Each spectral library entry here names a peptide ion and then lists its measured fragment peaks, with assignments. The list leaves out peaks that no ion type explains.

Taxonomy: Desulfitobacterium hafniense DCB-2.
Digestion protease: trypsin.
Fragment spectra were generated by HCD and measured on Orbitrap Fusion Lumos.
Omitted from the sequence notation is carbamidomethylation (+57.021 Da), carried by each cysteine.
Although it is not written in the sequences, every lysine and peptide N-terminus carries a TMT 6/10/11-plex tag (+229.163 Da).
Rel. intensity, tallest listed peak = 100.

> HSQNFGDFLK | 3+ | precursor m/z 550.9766
101.072 6 immonium Q
110.072 4 immonium H
120.082 86 immonium F
184.120 8 b1(2+)
216.100 5 internal SQ
218.631 6 b2-18(2+)
227.636 5 b2(2+)
230.172 63 whole tag
282.661 20 b3-18(2+)
291.666 22 b3(2+)
320.127 9 internal FGD
339.238 16 a1
339.683 5 b4-18(2+)
340.175 11 b4-17(2+)
348.689 28 b4(2+)
367.233 57 b1
376.280 100 y1
422.224 4 b5(2+)
426.271 7 a2
436.255 12 b2-18
442.221 5 b6-17(2+)
454.266 32 b2
489.365 62 y2
499.735 6 b7-17(2+)
508.249 3 b7(2+)
554.331 8 a3
564.315 6 b3-18
582.326 27 b3
636.435 34 y3
668.374 8 a4
679.344 5 b4-17
696.370 37 b4
751.463 14 y4
790.474 3 y5-18
808.484 26 y5
955.554 3 y6
998.463 6 b7-17
1015.489 13 b7
Est. probability: 99%

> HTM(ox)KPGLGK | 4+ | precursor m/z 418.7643
110.072 2 immonium H
155.083 8 internal PG
184.120 10 b1(2+)
225.639 14 b2-18(2+)
230.173 100 whole tag
234.645 11 b2(2+)
299.158 5 b3-18(2+)
308.163 4 b3(2+)
324.866 4 b4(3+)
339.238 7 a1
367.234 28 b1
376.281 11 y1
415.292 3 y2-18
433.303 52 y2
440.288 2 a2
450.272 10 b2-18
468.283 13 b2
486.795 6 b4(2+)
529.367 5 y6(2+)
546.388 13 y3
551.321 3 b3-64
603.410 31 y4
700.464 21 y5
Est. probability: 99%

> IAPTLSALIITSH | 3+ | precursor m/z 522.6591
110.073 19 immonium H
156.078 100 y1
225.100 15 y2-18
230.172 12 whole tag
243.111 50 y2
302.173 12 internal TLS
343.258 38 b1
344.160 31 y3
414.296 59 b2
457.244 24 y4
584.406 18 a4
594.390 32 b4-18
612.399 69 b4
725.483 17 b5
794.504 41 b6-18
883.554 19 b7
Est. probability: 99%

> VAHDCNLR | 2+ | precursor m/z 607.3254
110.072 33 immonium H
158.094 10 y1-17
175.120 61 y1
209.105 15 internal AH
230.172 100 whole tag
253.095 15 internal HD
275.083 9 internal CN
276.067 7 internal DC
288.206 11 y2
301.246 45 a1
324.133 14 internal AHD
326.688 30 b4(2+)
329.242 45 b1
385.223 13 y3-17
400.280 41 b2
406.704 21 b5(2+)
407.688 8 y6(2+)
463.726 23 b6(2+)
484.166 6 internal AHDC
537.339 18 b3
545.254 9 y4-17
562.281 93 y4
598.810 10 precursor-17(2+)
652.368 52 b4
677.308 20 y5
797.342 7 y6-17
812.400 7 b5
814.369 25 y6
868.381 13 y7-17
885.407 59 y7
898.448 8 a6
926.442 16 b6
Est. probability: 99%

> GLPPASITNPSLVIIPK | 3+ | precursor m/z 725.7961
167.083 10 internal PS-18
173.130 3 internal SI-28
185.094 5 internal PS
201.125 3 internal SI
213.161 4 internal LV
216.100 3 internal TN
230.172 25 whole tag
280.168 7 internal PSL-18
287.194 5 b1
298.178 7 internal PSL
353.185 4 internal PPAS
372.284 7 a2
376.279 19 y1
397.248 7 internal PSLV
400.279 31 b2
473.333 100 y2
510.333 3 internal PSLVI
586.418 16 y3
637.429 4 a5
665.424 20 b5
699.502 12 y4
734.446 15 b6-18
752.457 28 b6
798.573 5 y5
847.530 3 b7-18
865.541 7 b7
948.580 5 b8-18
966.588 11 b8
1063.617 3 b9-17
1080.632 21 b9
Est. probability: 99%